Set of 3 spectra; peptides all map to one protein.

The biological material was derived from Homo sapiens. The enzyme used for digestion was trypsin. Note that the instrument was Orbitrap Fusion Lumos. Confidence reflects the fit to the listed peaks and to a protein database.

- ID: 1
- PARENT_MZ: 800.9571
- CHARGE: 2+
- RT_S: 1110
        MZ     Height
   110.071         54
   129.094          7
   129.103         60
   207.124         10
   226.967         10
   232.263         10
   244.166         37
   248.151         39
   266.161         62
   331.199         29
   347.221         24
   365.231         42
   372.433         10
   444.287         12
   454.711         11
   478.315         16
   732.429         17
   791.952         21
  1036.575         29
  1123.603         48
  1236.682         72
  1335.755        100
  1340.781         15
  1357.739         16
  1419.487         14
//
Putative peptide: HKVISGTTLGYLSPK
Confidence: near certain
Runners-up: -
Annotation: 110.071: immonium H; 129.103: y1-18; 244.166: y2; 248.151: b2-18; 266.161: b2; 331.199: y3; 347.221: b3-18; 365.231: b3; 444.287: y4; 478.315: b4; 732.429: y14(2+); 791.952: prec-18(2+); 1036.575: y10; 1123.603: y11; 1236.682: y12; 1335.755: y13; 1357.739: b13

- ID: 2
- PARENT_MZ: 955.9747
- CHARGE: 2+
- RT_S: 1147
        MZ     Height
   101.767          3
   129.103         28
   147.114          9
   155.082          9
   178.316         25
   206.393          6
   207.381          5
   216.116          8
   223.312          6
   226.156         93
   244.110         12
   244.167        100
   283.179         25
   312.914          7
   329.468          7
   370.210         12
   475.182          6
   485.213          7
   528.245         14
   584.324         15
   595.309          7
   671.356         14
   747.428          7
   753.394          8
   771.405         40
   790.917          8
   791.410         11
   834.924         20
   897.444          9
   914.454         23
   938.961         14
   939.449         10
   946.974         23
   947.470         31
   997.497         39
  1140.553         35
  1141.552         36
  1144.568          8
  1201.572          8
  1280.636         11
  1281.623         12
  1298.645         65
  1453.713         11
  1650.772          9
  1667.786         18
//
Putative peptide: GWSGPKPGFPEPTNNTPK
Confidence: near certain
Runners-up: -
Annotation: 129.103: y1-18; 147.114: y1; 155.082: int GP; 216.116: a2; 226.156: y2-18; 244.110: b2; 244.167: y2; 283.179: int GPK; 370.210: int SGPK; 485.213: b5; 528.245: int PGFPE; 595.309: b6-18; 753.394: y7-18; 771.405: y7; 790.917: y15(2+); 914.454: b9; 946.974: prec-18(2+); 947.470: prec-17(2+); 997.497: y9; 1140.553: b11; 1141.552: b11 13C; 1144.568: y10; 1201.572: y11; 1280.636: y12-18; 1281.623: y12-17; 1298.645: y12; 1650.772: b16-17; 1667.786: b16

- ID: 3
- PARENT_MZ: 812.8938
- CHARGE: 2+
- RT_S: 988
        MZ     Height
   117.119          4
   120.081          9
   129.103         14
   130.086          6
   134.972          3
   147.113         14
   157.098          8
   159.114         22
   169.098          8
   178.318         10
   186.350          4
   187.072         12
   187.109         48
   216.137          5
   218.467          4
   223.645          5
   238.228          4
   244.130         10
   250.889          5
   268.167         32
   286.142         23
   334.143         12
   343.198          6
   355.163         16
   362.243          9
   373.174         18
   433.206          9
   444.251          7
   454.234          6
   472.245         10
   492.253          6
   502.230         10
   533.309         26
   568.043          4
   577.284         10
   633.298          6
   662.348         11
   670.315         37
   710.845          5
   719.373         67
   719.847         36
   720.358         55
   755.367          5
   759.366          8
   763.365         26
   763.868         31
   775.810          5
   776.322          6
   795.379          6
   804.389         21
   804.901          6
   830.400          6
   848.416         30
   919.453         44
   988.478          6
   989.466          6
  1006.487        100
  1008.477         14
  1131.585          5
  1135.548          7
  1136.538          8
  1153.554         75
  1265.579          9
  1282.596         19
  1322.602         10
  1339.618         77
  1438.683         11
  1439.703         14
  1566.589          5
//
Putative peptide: VSVGEFSAEGEGNSKK
Confidence: near certain
Runners-up: -
Annotation: 120.081: immonium F; 129.103: y1-18; 130.086: y1-17; 147.113: y1; 157.098: int VG; 159.114: a2; 169.098: b2-18; 187.072: int GE; 187.109: b2; 216.137: int SK; 244.130: int SVG; 268.167: b3-18; 286.142: int VGE; 334.143: int GEF; 343.198: b4; 362.243: y3; 373.174: int SVGE; 444.251: a5; 454.234: b5-18; 472.245: b5; 533.309: y5; 577.284: y11(2+); 662.348: y6; 670.315: y13(2+); 710.845: y14-18(2+); 719.373: y7; 719.847: y14(2+); 759.366: b8-18; 763.365: y15(2+); 763.868: y15(2+) 13C; 804.389: prec-17(2+); 830.400: y8-18; 848.416: y8; 919.453: y9; 988.478: y10-18; 989.466: y10-17; 1006.487: y10; 1135.548: y11-18; 1136.538: y11-17; 1153.554: y11; 1265.579: y12-17; 1282.596: y12; 1322.602: y13-17; 1339.618: y13; 1438.683: y14

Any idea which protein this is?
Double-stranded RNA-binding protein Staufen homolog 2 (STAU2, Q9NUL3).

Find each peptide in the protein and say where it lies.
VSVGEFSAEGEGNSKK (243-258), GWSGPKPGFPEPTNNTPK (393-410), HKVISGTTLGYLSPK (428-442).

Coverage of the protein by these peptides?
Coverage by residue: 49 of 570 (9%).